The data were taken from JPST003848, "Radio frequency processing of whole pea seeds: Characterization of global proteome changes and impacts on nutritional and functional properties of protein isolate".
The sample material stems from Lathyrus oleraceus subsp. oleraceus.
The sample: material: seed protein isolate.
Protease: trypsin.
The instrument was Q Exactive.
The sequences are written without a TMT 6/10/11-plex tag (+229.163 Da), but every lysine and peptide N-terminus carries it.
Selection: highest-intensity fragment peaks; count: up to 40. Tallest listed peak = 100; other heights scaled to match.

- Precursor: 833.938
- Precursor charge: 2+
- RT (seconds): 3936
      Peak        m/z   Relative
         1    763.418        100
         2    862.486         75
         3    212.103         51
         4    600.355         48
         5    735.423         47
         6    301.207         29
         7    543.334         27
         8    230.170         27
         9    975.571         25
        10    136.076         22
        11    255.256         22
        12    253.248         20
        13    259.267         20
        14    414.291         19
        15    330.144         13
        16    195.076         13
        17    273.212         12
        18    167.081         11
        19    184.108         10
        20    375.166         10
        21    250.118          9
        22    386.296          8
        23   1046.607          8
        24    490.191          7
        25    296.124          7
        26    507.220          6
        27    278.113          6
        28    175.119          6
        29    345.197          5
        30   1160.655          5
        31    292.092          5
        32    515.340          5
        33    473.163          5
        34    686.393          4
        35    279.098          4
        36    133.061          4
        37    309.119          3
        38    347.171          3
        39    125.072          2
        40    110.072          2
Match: AIEGYVLANPNYN
Est. probability: 0.99
Other contenders: none
Modified residues: only the fixed ones | Theoretical neutral mass: 1665.8565 Da | Intensity explained: 80% | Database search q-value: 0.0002 | Measured neutral mass: 1665.861 Da | Order taken from the database: P10-N11
Peak labels:
133.06  y1
136.08  imm(Y)
184.11  int NP-CO
212.10  int NP
230.17  cleaved tag
273.21  a1
278.11  y2-H2O
279.10  y2-NH3
296.12  y2
301.21  b1
375.17  int PNY
386.30  a2
414.29  b2
490.19  y4-NH3
507.22  y4
515.34  a3
543.33  b3
600.36  b4
735.42  a5
763.42  b5
862.49  b6
975.57  b7
1046.61  b8
1160.66  b9